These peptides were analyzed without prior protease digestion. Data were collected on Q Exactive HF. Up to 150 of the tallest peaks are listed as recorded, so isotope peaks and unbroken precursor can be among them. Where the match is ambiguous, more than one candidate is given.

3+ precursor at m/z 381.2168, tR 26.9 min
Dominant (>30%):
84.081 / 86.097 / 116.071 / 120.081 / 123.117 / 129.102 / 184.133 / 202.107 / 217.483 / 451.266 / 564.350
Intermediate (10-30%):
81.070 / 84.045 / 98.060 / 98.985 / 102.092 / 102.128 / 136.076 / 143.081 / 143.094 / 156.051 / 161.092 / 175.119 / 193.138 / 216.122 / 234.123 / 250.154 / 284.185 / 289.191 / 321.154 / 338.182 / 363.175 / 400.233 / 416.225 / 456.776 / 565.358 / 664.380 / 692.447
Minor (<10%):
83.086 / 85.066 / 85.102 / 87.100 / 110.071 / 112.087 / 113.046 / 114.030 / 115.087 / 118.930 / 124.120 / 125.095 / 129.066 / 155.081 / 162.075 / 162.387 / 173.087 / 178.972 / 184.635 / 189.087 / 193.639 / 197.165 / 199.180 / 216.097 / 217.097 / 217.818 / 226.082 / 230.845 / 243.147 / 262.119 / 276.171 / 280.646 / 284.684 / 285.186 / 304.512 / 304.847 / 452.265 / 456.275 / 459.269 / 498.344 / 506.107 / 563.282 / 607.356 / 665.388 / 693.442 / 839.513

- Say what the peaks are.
  175.12 y1+ +R
338.18 y2+ +Y
451.27 y3+ +I
564.35 y4+ +L
692.45 y5+ +K
839.51 y6+ +F
189.09 b2+ +ST
321.15 y2-NH3+
280.65 b5-H2O++
161.09 a2+
84.08 Imm-K-NH3
86.10 Imm-L/I
112.09 Imm-R-NH3
120.08 Imm-F
136.08 Imm-Y
87.10 Imm-L/I iso1
452.27 y3+ iso1
565.36 y4+ iso1

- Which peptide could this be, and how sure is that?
  STNFKLIYR 0.99